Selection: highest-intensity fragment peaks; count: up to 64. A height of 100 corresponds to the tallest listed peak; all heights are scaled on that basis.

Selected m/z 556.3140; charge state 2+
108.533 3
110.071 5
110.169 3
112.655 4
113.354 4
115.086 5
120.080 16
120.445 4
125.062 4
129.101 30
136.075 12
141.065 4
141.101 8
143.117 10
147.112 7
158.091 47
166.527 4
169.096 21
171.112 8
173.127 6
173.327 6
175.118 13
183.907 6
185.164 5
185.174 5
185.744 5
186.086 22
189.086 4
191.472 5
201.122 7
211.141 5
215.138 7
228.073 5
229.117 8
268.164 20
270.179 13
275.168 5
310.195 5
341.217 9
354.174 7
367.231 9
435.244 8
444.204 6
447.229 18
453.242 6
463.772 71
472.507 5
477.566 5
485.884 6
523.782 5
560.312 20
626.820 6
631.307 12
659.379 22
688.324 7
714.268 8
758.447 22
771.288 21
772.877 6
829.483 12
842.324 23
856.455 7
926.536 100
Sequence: [+57.0215]-GAPAVVISQGR
Match probability: 0.70
Runners-up: other 0.30
Assigned peaks: int(AP-CO) = 141.101; int(AV-CO) = 143.117; a2 = 158.091; int(AP) = 169.096; int(AV) = 171.112; int(IS-CO) = 173.127; y1 = 175.118; b2 = 186.086; int(IS) = 201.122; int(PAV) = 268.164; int(AVV) = 270.179; b4 = 354.174; int(PAVV) = 367.231; y4 = 447.229; b5 = 453.242; y9^2 = 463.772; y5 = 560.312; y6 = 659.379; y7 = 758.447; y8 = 829.483; y9 = 926.536

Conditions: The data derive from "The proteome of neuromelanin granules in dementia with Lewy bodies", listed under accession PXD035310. The biological material was derived from Homo sapiens. Exploratory study of the proteome of neuromelanin granules and the surrounding substantia nigra tissue, isolated by laser microdissection from post-mortem brains of dementia with Lewy bodies cases and healthy controls. Global label-free data-dependent proteomics was validated by targeted parallel reaction monitoring. Digestion enzyme: trypsin. Tandem mass spectra were obtained on Orbitrap Fusion Lumos by means of HCD fragmentation.